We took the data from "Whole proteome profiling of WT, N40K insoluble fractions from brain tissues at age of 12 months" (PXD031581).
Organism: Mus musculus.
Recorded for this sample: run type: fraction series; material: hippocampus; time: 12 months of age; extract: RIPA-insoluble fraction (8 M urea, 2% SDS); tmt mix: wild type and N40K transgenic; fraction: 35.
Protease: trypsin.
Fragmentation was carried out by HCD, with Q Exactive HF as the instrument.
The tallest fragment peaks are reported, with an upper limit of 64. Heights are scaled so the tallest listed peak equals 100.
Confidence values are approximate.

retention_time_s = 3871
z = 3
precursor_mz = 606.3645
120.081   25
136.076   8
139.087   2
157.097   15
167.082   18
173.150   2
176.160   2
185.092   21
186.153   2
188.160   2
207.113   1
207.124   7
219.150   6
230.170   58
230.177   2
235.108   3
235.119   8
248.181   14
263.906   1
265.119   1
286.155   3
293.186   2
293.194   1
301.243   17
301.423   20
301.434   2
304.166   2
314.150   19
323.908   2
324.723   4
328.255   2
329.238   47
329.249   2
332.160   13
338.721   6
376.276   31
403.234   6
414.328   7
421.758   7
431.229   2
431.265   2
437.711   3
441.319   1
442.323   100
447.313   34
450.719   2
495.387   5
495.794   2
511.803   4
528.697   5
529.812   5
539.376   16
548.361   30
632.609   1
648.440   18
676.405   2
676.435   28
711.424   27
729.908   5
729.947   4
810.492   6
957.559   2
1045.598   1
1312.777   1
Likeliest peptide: [TMT6plex]-VLPHPSFVYTAK[TMT6plex]
Posterior probability: 0.99
Modified residues: a TMT 6/10/11-plex tag on the N-terminus and a TMT 6/10/11-plex tag on K12
Molecular formula: C82[13C]8H139N17[15N]2O20
Precursor error: +3.5 ppm
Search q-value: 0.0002
Source protein: Jouberin (Ahi1, Q8K3E5)
Residues: 543-554
Residues the ladder does not order: P5-S6
Assigned peaks: 120.081 (F immonium); 136.076 (Y immonium); 157.097 (internal PS-CO); 167.082 (internal PS-H2O); 185.092 (internal PS); 207.113 (internal SF-CO); 207.124 (internal PH-CO); 230.170 (whole tag); 235.108 (internal SF); 235.119 (internal PH); 265.119 (internal YT); 301.243 (a(1)); 314.150 (internal PSF-H2O); 329.238 (b(1)); 332.160 (internal PSF); 338.721 (b(4) 2+); 376.276 (y(1)); 414.328 (a(2)); 421.758 (b(6)-H2O 2+); 431.229 (internal PSFV); 442.323 (b(2)); 447.313 (y(2)); 539.376 (b(3)); 548.361 (y(3)); 648.440 (a(4)); 676.435 (b(4)); 711.424 (y(4)); 810.492 (y(5)); 957.559 (y(6))